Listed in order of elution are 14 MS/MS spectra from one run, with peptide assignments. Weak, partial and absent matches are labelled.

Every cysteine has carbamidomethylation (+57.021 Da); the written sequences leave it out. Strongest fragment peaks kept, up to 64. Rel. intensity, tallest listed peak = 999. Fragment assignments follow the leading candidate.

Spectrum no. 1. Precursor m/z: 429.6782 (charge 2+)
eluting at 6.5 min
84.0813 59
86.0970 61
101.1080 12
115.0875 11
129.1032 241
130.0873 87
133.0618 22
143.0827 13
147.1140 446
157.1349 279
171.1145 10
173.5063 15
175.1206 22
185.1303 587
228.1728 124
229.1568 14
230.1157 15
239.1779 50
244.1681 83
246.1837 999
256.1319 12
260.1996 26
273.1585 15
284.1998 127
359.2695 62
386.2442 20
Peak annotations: {"y1": 133.0618}
Hits:
1) EHMQEAN	60%
2) something unlisted	40%

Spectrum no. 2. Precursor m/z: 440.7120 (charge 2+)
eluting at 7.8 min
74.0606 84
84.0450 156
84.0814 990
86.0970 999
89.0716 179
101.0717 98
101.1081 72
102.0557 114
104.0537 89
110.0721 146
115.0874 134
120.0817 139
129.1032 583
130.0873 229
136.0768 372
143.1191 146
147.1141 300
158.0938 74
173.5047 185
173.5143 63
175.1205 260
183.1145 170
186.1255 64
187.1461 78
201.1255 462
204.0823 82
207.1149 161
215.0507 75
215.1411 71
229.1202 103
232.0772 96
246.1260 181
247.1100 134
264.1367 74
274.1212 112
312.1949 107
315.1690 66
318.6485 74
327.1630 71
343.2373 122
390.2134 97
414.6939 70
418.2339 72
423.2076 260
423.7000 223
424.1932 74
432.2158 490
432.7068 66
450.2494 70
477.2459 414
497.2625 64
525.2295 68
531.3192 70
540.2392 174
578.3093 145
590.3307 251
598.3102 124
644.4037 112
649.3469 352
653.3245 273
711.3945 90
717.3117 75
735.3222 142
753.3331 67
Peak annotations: {"y5": 649.3469, "y1": 175.1205, "imm Q-NH3": 84.0450, "y4": 578.3093, "imm F": 120.0817, "imm Q": 101.0717, "b2": 232.0772, "a2": 204.0823, "y1-NH3": 158.0938, "y3": 450.2494}
Hits:
1) ACAQQFR	90%
Modified residues: only the fixed ones; Chemical formula: C36H57N13O11S; Protein match: C-1-tetrahydrofolate synthase, cytoplasmic (ADE3, P07245); Residues: 10-16; Species: Saccharomyces cerevisiae

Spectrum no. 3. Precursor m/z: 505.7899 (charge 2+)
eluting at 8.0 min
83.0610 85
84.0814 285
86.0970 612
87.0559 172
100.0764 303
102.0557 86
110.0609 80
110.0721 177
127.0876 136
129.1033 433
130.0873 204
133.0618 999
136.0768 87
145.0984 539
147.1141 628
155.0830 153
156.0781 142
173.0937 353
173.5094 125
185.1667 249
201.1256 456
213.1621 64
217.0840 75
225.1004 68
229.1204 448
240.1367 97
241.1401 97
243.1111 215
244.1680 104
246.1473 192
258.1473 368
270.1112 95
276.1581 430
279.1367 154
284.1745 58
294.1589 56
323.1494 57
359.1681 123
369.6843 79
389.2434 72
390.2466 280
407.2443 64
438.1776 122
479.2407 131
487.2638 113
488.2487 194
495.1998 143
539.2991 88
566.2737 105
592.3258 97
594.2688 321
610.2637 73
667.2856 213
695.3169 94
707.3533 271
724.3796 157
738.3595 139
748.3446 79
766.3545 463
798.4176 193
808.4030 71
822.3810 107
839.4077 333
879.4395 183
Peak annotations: {"y1": 147.1141, "imm L/I": 86.0970, "y1-H2O": 129.1033, "imm K-NH3": 84.0814, "a2": 185.1667, "y1-NH3": 130.0873, "y7": 798.4176, "imm H": 110.0721, "imm E": 102.0557, "b2": 213.1621, "y2": 284.1745}
Hits:
1) LVGQESIHK	50%
2) something unlisted	50%

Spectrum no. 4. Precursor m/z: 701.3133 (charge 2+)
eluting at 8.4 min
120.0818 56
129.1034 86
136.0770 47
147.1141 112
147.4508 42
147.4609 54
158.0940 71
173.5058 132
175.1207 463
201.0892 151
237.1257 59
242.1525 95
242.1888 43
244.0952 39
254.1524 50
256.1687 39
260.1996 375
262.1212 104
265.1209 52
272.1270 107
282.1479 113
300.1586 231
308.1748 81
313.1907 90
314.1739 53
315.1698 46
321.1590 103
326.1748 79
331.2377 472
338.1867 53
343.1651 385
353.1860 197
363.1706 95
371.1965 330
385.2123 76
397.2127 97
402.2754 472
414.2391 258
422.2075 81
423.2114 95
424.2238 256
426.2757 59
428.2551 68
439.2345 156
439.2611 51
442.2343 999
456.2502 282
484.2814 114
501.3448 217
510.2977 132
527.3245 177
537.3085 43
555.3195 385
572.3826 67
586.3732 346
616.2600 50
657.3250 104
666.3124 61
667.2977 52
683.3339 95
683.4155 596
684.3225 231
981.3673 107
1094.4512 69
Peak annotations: {"y1": 175.1207, "y8": 981.3673, "b3": 308.1748, "y1-NH3": 158.0940, "y9": 1094.4512, "y10^2": 616.2600}
Hits:
1) IGHLAEDCDSER	90%
Modified residues: only the fixed ones; Chemical formula: C55H88N18O23S; Protein match: Zinc finger protein GIS2 (GIS2, P53849); Residues: 12-23; Species: Saccharomyces cerevisiae

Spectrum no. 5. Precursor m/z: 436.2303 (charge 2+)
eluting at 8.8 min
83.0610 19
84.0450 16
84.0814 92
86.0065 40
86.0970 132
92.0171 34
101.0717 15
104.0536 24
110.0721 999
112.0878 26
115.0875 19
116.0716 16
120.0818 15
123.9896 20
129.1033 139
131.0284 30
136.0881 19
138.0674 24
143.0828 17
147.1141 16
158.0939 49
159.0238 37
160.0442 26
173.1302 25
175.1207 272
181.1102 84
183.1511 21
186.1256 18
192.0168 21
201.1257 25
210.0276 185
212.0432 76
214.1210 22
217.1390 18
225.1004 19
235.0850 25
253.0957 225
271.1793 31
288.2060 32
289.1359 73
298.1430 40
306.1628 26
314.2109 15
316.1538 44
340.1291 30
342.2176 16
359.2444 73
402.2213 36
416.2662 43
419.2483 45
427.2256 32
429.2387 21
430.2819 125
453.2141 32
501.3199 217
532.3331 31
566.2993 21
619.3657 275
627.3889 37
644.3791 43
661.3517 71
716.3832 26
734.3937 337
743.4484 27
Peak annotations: {"imm H": 110.0721, "y6": 734.3937, "y5": 619.3657, "y1": 175.1207, "b2": 253.0957, "imm L/I": 86.0970, "y2-NH3": 289.1359, "y1-NH3": 158.0939, "y3": 419.2483, "internal-DSI": 316.1538, "internal-DSI-H2O": 298.1430, "y3-NH3": 402.2213, "precursor-H2O^2": 427.2256, "b4": 453.2141, "y4": 532.3331, "b3": 340.1291, "y6-H2O": 716.3832, "imm R-NH3": 112.0878, "y2": 306.1628, "internal-SI": 201.1257, "b2-H2O": 235.0850, "internal-SI-CO": 173.1302, "imm M": 104.0536, "b5": 566.2993, "internal-DSII": 429.2387, "a2": 225.1004, "internal-SII": 314.2109}
Hits:
1) HDSIIMR	99%
Modified residues: none; Chemical formula: C36H62N12O11S; Protein match: Sulfite reductase [NADPH] subunit beta (MET5, P47169); Residues: 1335-1341; Species: Saccharomyces cerevisiae

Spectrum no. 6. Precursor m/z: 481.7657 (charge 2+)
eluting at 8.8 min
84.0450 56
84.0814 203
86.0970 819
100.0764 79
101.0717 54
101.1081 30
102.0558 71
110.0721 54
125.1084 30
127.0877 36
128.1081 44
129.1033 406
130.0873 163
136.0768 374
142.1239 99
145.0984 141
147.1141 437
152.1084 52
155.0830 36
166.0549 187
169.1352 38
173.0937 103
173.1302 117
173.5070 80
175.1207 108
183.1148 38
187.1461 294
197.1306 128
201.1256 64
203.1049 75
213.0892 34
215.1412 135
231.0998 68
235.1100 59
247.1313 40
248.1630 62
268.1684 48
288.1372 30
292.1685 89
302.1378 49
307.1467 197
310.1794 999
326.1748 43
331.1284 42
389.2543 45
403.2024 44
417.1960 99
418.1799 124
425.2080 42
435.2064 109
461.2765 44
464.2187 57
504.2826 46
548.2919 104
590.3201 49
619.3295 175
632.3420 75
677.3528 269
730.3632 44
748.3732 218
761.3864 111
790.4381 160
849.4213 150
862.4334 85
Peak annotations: {"imm L/I": 86.0970, "y1": 147.1141, "y1-H2O": 129.1033, "y6": 677.3528, "imm K-NH3": 84.0814, "y1-NH3": 130.0873, "y7": 790.4381, "a2": 145.0984, "b2": 173.0937, "imm E": 102.0558, "y2": 248.1630, "imm E-H2O": 84.0450, "y5": 590.3201, "b3-H2O": 268.1684, "y4": 461.2765, "internal-SEN": 331.1284, "b2-H2O": 155.0830, "imm K": 101.1081}
Hits:
1) ATLSENVTK	99%
Modified residues: none; Chemical formula: C40H71N11O16; Protein match: UPF0587 protein YCR090C (YCR090C, P25654); Residues: 9-17; Species: Saccharomyces cerevisiae

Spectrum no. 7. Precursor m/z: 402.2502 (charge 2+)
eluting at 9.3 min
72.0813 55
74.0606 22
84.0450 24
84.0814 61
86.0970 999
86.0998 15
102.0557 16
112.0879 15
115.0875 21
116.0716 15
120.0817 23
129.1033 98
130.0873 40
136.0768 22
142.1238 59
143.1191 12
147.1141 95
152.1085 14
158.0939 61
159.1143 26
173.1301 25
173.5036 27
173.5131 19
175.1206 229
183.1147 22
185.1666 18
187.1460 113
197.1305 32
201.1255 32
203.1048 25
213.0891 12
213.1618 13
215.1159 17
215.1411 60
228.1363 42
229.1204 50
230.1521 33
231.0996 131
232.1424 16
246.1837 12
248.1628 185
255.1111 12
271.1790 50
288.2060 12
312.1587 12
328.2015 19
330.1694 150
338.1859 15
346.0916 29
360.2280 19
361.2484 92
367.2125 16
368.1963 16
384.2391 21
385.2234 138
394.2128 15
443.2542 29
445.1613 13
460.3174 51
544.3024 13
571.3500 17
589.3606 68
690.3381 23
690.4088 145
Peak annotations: {"imm L/I": 86.0970, "y2": 248.1628, "internal-TEV": 330.1694, "y6": 690.4088, "internal-TE": 231.0996, "a2": 187.1460, "y1-H2O": 129.1033, "y1": 147.1141, "y3": 361.2484, "y5": 589.3606, "imm K-NH3": 84.0814, "b2": 215.1411, "imm V": 72.0813, "y4": 460.3174, "internal-EV": 229.1204, "y1-NH3": 130.0873, "y2-H2O": 230.1521, "b2-H2O": 197.1305, "internal-EV-CO": 201.1255, "b4": 443.2542, "internal-TE-CO": 203.1048, "imm E-H2O": 84.0450, "imm T": 74.0606, "internal-VI-CO": 185.1666, "y5-H2O": 571.3500, "imm E": 102.0557, "internal-VI": 213.1618, "internal-TE-H2O": 213.0891, "internal-TEV-H2O": 312.1587}
Hits:
1) ITEVITK	99%
Modified residues: none; Chemical formula: C36H66N8O12

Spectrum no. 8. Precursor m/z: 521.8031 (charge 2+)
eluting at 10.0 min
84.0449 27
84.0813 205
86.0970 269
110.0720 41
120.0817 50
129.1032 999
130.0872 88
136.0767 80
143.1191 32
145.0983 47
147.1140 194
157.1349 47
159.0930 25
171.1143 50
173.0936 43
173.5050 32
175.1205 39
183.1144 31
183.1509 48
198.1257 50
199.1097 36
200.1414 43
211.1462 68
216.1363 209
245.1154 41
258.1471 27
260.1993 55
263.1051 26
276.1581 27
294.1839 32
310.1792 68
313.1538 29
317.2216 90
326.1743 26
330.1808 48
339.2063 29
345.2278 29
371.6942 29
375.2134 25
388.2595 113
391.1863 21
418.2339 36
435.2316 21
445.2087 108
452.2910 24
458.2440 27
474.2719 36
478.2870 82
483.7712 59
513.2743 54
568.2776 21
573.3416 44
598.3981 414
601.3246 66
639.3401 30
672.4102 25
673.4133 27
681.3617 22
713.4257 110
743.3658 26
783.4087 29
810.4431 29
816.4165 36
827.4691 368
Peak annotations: {"y1-H2O": 129.1032, "y6": 598.3981, "y8": 827.4691, "imm L/I": 86.0970, "b2": 216.1363, "imm K-NH3": 84.0813, "y1": 147.1140, "y4": 388.2595, "y7": 713.4257, "b4": 445.2087, "y3": 317.2216, "y1-NH3": 130.0872, "y9^2": 478.2870, "internal-PI": 211.1462, "y2": 260.1993, "b2-H2O": 198.1257, "internal-GL": 171.1143, "internal-PI-CO": 183.1509, "b3": 330.1808, "b2-NH3": 199.1097, "internal-GL-CO": 143.1191, "internal-PIAG": 339.2063, "b8": 783.4087, "b3-NH3": 313.1538, "y8-NH3": 810.4431, "internal-DPI": 326.1743, "internal-PIAGL": 452.2910}
Hits:
1) SKNDPIAGLK	99%
Modified residues: none; Chemical formula: C45H79N13O15; Protein match: Pyruvate dehydrogenase E1 component subunit alpha, mitochondrial (PDA1, P16387); Residues: 332-341; Species: Saccharomyces cerevisiae

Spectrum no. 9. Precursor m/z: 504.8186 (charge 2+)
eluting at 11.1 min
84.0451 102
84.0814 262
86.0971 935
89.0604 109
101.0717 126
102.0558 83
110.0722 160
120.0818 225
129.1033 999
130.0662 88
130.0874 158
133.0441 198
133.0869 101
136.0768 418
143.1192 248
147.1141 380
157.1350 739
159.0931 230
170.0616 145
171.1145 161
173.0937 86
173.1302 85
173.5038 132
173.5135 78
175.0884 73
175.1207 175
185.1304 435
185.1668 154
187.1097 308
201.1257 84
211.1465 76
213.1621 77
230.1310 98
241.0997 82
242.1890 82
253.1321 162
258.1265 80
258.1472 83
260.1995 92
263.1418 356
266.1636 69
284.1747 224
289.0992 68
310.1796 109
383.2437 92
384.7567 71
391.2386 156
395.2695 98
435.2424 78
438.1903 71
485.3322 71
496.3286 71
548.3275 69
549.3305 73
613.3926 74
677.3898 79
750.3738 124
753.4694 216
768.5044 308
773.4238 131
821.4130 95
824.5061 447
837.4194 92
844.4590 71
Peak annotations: {"y1-H2O": 129.1033, "imm L/I": 86.0971, "a2": 157.1350, "y8": 824.5061, "b2": 185.1304, "y1": 147.1141, "imm K-NH3": 84.0814, "y2": 284.1747, "y7": 753.4694, "imm H": 110.0722, "y1-NH3": 130.0874, "y3": 383.2437, "internal-GTV": 258.1472, "y4": 496.3286, "y2-H2O": 266.1636}
Hits:
1) ALAGTVLVHK	99%
Modified residues: none; Chemical formula: C46H81N13O12; Protein match: Dihydroxyacetone kinase 1 (DAK1, P54838); Residues: 149-158; Species: Saccharomyces cerevisiae

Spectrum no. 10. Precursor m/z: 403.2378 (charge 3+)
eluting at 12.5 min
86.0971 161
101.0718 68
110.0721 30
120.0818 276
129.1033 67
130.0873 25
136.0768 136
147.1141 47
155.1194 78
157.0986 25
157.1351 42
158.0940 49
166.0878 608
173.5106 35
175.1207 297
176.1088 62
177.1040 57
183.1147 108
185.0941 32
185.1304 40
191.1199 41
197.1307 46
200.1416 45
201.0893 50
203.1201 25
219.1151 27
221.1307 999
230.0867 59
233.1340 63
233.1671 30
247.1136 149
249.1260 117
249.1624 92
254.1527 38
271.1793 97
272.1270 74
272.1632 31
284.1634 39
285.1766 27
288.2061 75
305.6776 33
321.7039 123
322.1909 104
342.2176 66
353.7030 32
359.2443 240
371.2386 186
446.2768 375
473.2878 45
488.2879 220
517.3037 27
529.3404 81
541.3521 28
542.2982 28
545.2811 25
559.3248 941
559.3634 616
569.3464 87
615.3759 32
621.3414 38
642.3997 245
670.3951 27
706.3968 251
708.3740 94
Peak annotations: {"y1": 175.1207, "y3": 359.2443, "imm L/I": 86.0971, "a3": 271.1793, "y2": 288.2061, "y3-NH3": 342.2176, "y1-NH3": 158.0940, "y5": 473.2878, "a2": 200.1416, "y6^2": 305.6776, "imm H": 110.0721, "b11^2": 517.3037}
Hits:
1) NLALVSHGGAIR	90%
Modified residues: none; Chemical formula: C52H90N18O15; Protein match: Broad-specificity phosphatase YOR283W (YOR283W, Q12040); Residues: 160-171; Species: Saccharomyces cerevisiae

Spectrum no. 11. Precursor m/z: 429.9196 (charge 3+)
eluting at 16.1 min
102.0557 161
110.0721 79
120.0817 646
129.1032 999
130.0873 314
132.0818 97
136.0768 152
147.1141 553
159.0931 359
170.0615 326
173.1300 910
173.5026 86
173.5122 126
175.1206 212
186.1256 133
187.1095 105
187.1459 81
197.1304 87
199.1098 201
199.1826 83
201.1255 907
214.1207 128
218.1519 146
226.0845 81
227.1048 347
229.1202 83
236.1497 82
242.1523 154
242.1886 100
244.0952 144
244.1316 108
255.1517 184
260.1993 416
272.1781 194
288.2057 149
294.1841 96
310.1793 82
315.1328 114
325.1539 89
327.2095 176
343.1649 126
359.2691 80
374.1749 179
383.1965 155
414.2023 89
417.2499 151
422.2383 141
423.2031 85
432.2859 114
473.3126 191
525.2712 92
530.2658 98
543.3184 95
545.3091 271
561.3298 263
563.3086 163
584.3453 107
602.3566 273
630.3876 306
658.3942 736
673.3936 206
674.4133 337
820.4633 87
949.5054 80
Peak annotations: {"y1-H2O": 129.1032, "imm F": 120.0817, "y1": 147.1141, "y2": 260.1993, "y1-NH3": 130.0873, "y5": 602.3566, "y6": 673.3936, "y4": 473.3126, "internal-PEF": 374.1749, "imm E": 102.0557, "internal-ENV": 343.1649, "internal-AEN": 315.1328, "y5-H2O": 584.3453, "b2": 242.1886, "internal-ENV-H2O": 325.1539, "internal-AENV": 414.2023, "y7": 820.4633, "y3": 359.2691, "y8": 949.5054}
Hits:
1) IKPEFAENVLK	99%
Modified residues: none; Chemical formula: C60H98N14O17; Protein match: Phosphopantothenate--cysteine ligase CAB2 (CAB2, P40506); Residues: 152-162; Species: Saccharomyces cerevisiae
Likely co-fragmented peptide: WLETLAK (2+, m/z 430.75): y2 218.1519, y4 432.2859, b4 530.2658, y5 561.3298, y6 674.4133

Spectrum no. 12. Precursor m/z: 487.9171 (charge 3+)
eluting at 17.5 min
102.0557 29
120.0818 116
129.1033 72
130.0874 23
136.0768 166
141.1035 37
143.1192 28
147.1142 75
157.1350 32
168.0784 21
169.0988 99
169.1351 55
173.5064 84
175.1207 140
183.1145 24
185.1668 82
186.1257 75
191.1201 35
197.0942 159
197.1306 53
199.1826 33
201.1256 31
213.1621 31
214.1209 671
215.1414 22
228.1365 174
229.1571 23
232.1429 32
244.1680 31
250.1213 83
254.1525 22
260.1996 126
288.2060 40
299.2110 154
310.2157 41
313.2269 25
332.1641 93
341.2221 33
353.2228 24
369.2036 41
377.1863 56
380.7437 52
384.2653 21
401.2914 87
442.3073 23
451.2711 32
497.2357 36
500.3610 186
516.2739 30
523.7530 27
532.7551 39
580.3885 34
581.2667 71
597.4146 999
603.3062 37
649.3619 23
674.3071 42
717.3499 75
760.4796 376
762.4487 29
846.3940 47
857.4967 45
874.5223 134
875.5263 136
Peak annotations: {"y1": 175.1207, "imm F": 120.0818, "y6": 717.3499, "y7": 846.3940, "y3": 369.2036, "y9^2": 532.7551, "y5": 603.3062, "y8^2": 497.2357, "y2": 232.1429, "b5-H2O": 451.2711, "y4": 516.2739, "imm E": 102.0557, "y9-H2O^2": 523.7530, "b2-H2O": 168.0784}
Hits:
1) QGIVAFENSFHGR	90%
Modified residues: none; Chemical formula: C65H96N20O19; Protein match: Acetylornithine aminotransferase, mitochondrial (ARG8, P18544); Residues: 147-159; Species: Saccharomyces cerevisiae

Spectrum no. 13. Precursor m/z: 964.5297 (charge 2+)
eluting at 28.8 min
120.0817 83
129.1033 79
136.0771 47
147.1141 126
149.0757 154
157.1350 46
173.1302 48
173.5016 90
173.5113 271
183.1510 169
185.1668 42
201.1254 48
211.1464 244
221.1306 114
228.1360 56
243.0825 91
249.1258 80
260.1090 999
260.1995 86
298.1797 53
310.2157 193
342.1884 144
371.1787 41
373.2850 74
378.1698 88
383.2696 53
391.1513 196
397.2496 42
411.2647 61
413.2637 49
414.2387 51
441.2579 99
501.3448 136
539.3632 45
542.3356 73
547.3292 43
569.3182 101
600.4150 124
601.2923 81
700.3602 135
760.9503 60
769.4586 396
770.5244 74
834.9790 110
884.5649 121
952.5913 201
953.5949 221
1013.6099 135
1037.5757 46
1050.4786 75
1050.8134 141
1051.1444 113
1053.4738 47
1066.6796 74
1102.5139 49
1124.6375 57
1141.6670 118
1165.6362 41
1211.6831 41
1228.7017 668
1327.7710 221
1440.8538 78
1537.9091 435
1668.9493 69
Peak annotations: {"b2": 260.1090, "y11": 1228.7017, "y14": 1537.9091, "y14^2": 769.4586, "internal-PL": 211.1464, "y12": 1327.7710, "b3": 391.1513, "internal-PLV": 310.2157, "internal-PL-CO": 183.1510, "internal-MPL": 342.1884, "y4": 501.3448, "y9": 1013.6099, "b6": 700.3602, "y1": 147.1141, "y5": 600.4150, "y8": 884.5649, "y10": 1141.6670, "y15^2": 834.9790, "internal-MPLV": 441.2579, "b2-NH3": 243.0825, "y2": 260.1995, "b5": 601.2923, "y1-H2O": 129.1033, "y13": 1440.8538, "y7": 770.5244, "y3": 373.2850, "y15": 1668.9493, "y14-NH3^2": 760.9503, "y10-NH3": 1124.6375, "internal-VQ": 228.1360, "internal-PLVS": 397.2496, "y11-NH3": 1211.6831}
Hits:
1) MQMPLVSQENGIVQLLK	99%
Modified residues: none; Chemical formula: C84H146N22O25S2; Protein match: Acetyl-CoA carboxylase (ACC1, Q00955); Residues: 736-752; Species: Saccharomyces cerevisiae

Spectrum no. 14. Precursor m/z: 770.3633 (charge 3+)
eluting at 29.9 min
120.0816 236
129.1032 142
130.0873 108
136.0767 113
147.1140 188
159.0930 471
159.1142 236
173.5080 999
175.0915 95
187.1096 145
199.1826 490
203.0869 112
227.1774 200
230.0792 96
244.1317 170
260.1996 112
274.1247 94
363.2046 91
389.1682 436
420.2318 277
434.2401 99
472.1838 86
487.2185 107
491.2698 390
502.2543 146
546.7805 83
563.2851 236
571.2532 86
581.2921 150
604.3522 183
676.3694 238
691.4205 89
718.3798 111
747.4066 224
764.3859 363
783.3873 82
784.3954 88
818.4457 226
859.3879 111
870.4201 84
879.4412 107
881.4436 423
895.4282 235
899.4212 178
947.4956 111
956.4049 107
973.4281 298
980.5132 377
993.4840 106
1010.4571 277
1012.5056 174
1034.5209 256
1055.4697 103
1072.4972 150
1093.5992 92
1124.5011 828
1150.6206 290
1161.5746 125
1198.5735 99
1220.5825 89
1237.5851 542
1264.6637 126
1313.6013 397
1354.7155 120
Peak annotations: {"y9": 1124.5011, "y10": 1237.5851, "imm W": 159.0930, "b3": 389.1682, "y4": 491.2698, "y6": 764.3859, "b9": 973.4281, "y3": 420.2318, "y8": 1010.4571, "y7": 895.4282, "y1": 147.1140, "y5": 604.3522, "b10": 1072.4972, "b4": 502.2543, "y1-H2O": 129.1032, "b2": 203.0869, "y2": 260.1996, "b8": 859.3879, "y1-NH3": 130.0873, "b9-NH3": 956.4049, "b10-NH3": 1055.4697, "internal-ND": 230.0792, "a2": 175.0915, "internal-CI": 274.1247}
Hits:
1) MAWIGDANNVINDMCIACLK	99%
Modified residues: only the fixed ones; Chemical formula: C97H157N27O30S4; Protein match: Ornithine carbamoyltransferase (ARG3, P05150); Residues: 177-196; Species: Saccharomyces cerevisiae

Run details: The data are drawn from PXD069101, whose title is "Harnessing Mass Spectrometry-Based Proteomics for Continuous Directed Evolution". Sampled organism(s): Saccharomyces cerevisiae. Conditions of this sample: method: nano C18 LC, Orbitrap Fusion DDA, label-free. Protease used: trypsin. MS2 fragmentation method: HCD.